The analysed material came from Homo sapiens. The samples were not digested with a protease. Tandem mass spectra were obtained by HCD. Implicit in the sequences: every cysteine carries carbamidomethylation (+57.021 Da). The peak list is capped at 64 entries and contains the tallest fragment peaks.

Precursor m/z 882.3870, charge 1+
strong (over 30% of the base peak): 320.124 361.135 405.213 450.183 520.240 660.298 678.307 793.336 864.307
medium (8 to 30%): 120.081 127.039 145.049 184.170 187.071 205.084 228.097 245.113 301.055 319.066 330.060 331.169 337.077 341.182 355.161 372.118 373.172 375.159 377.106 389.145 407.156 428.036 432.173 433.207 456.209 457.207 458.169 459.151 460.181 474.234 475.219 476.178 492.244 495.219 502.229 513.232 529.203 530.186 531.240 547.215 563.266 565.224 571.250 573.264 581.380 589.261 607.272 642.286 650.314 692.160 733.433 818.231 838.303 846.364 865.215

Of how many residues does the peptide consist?
Peptide length = 9 residues.

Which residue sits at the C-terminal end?
Residue: alanine (A).

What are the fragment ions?
205.084 (y2), 450.183 (y5), 563.266 (y6), 320.124 (b3), 433.207 (b4), 520.240 (b5), 607.272 (b6), 678.307 (b7), 793.336 (b8), 187.071 (y2-18), 432.173 (y5-18), 502.229 (b5-18), 589.261 (b6-18), 660.298 (b7-18), 405.213 (a4), 492.244 (a5), 650.314 (a7), 361.135 (int. SSAD), 373.172 (int. GDLS), 120.081 (immonium F)

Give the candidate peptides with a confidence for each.
* FGDLSSADA [99%]